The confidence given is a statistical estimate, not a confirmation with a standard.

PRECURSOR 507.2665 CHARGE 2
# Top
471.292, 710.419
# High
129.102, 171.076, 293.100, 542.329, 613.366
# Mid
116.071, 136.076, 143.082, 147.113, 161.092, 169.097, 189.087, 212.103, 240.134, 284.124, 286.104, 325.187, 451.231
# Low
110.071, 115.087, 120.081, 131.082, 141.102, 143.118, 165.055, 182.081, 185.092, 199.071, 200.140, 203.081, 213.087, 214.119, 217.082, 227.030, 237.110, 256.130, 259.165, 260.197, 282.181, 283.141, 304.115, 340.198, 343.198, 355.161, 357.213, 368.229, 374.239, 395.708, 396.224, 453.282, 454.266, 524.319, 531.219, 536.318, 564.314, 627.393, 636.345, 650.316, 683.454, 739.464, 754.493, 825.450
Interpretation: STDPAAPNLK (high)
Modified residues: none; Calculated mass: 1012.5189 Da; Share of listed intensity explained: 77%; Bonds covered: 8 of 9; Protein: Talin-1 (TLN1, Q9Y490); Location: 1323-1332; Neutral mass: 1012.518 Da
Fragment matches:
internal AA-CO 115.087
y1-H2O 129.102
internal PA-CO 141.102
internal AA 143.082
y1 147.113
a2 161.092
internal PA 169.097
b2-H2O 171.076
internal DP-CO 185.092
b2 189.087
internal TD-H2O 199.071
internal PN 212.103
internal DP 213.087
internal TD 217.082
internal PAA 240.134
y2 260.197
internal APN 283.141
internal DPA 284.124
b3-H2O 286.104
b3 304.115
internal PNL 325.187
internal DPAA 355.161
y3-NH3 357.213
y3 374.239
internal APNL 396.224
internal PAAPN 451.231
y4-H2O 453.282
y4-NH3 454.266
y4 471.292
y5 542.329
internal PAAPNL 564.314
y6 613.366
y7 710.419
y8 825.450

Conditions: The biological material was derived from Homo sapiens. Conditions of this sample: material: lung tumor tissue; clinical group: non-small cell lung carcinoma; extract: MHC class I immunoprecipitation (W6/32), eluted peptides. Digestion: none; peptides measured without protease treatment. Acquired on orbitrap.